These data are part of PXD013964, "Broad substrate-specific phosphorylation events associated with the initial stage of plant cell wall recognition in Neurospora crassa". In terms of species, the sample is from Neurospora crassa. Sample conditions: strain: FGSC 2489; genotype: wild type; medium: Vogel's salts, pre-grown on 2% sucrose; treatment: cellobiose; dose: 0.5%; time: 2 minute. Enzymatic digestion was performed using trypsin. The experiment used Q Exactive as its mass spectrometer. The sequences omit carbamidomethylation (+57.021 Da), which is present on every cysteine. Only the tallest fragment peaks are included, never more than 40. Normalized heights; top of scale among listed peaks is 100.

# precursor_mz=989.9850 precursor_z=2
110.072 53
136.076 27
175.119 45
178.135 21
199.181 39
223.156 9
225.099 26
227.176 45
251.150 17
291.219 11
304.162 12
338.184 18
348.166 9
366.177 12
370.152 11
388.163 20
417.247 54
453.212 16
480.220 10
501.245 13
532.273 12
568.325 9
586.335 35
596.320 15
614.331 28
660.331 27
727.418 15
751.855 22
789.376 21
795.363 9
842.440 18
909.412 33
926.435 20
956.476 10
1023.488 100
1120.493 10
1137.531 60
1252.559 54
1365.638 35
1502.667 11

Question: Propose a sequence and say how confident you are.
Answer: {"ILYSHLDNPHEQDIER": "firm, 99%"}

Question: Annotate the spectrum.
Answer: 175.119 y1 | 304.162 y2 | 417.247 y3 | 532.273 y4 | 660.331 y5 | 789.376 y6 | 926.435 y7 | 1023.488 y8 | 1137.531 y9 | 1252.559 y10 | 1365.638 y11 | 751.855 y12^2 | 795.363 y13^2 | 227.176 b2 | 614.331 b5 | 727.418 b6 | 842.440 b7 | 909.412 y7-17 | 596.320 b5-18 | 199.181 a2 | 586.335 a5 | 223.156 int(HL-28) | 225.099 int(SH) | 251.150 int(HL) | 338.184 int(SHL) | 366.177 int(HLD) | 370.152 int(YSH-18) | 388.163 int(YSH) | 453.212 int(SHLD) | 480.220 int(HLDN) | 501.245 int(LYSH) | 110.072 immonium H | 136.076 immonium Y

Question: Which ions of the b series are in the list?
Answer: b2, b5, b6 and b7.